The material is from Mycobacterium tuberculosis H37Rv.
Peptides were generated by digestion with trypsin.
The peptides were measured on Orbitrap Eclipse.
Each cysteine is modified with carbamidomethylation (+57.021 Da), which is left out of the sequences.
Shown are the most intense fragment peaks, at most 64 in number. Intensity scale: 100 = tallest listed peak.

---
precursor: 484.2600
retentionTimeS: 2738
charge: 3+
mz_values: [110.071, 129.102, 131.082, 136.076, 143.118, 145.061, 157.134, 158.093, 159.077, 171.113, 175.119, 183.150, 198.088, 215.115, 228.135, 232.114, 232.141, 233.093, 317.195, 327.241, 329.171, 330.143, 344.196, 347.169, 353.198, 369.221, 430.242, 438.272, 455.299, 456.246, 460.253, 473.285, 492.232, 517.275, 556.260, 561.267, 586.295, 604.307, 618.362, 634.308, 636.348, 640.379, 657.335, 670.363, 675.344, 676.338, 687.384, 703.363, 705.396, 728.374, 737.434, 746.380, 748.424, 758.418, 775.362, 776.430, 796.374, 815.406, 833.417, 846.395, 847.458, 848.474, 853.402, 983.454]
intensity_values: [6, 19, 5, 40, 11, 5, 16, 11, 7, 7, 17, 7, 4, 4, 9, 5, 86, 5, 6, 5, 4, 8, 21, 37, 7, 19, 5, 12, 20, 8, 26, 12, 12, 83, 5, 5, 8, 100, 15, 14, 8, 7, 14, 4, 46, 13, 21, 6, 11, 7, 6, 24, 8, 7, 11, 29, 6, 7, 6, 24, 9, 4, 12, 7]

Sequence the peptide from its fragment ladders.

In neutral form, the 3+ precursor at m/z 484.2600 has a mass of 1449.758 Da.

Stepping through the y ions from the C-terminus, beginning from water plus a proton (19.018):
y1 175.119: +156.101 = R
y2 232.141: +57.022 = G
y3 347.169: +115.028 = D
y4 460.253: +113.084 = L/I
y5 517.275: +57.022 = G
y6 604.307: +87.032 = S
y7 675.344: +71.037 = A
y8 746.380: +71.036 = A
y9 833.417: +87.037 = S
What is left from the last y ion to MH+: 617.35 = an unresolved gap

The b-ion series, read from the N-terminus, with a start of 1.007 (one proton):
b? 327.241: +326.234 = an unresolved gap
b? 455.299: +128.058 = Q
b? 618.362: +163.063 = Y
b? 705.396: +87.034 = S
b? 776.430: +71.034 = A

Putting the steps together: {326.234}QYSAASGLDGR. This is not a full sequence. Any L could be I.

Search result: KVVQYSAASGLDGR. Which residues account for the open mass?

- KVV: calculated 326.232, observed 326.234
Whole peptide: calculated 1449.758 Da, measured 1449.758.

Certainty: firm
Peak assignments: 175.119 = y1; 232.141 = y2; 347.169 = y3; 460.253 = y4; 517.275 = y5; 604.307 = y6; 675.344 = y7; 746.380 = y8; 833.417 = y9; 327.241 = b3; 455.299 = b4; 618.362 = b5; 705.396 = b6; 353.198 = b6 2+; 776.430 = b7; 158.093 = y1-NH3; 215.115 = y2-NH3; 330.143 = y3-NH3; 586.295 = y6-H2O; 657.335 = y7-H2O; 329.171 = y7-H2O 2+; 728.374 = y8-H2O; 815.406 = y9-H2O; 438.272 = b4-NH3; 687.384 = b6-H2O; 344.196 = b6-H2O 2+; 758.418 = b7-H2O; 131.082 = int SA-CO; 145.061 = int SG; 159.077 = int SA; 228.135 = int VQ; 136.076 = Y immonium
Probable second peptide in the scan: LGCYGIQR [z=2] - 171.113 = b2; 473.285 = y4; 636.348 = y5; 796.374 = y6; 853.402 = y7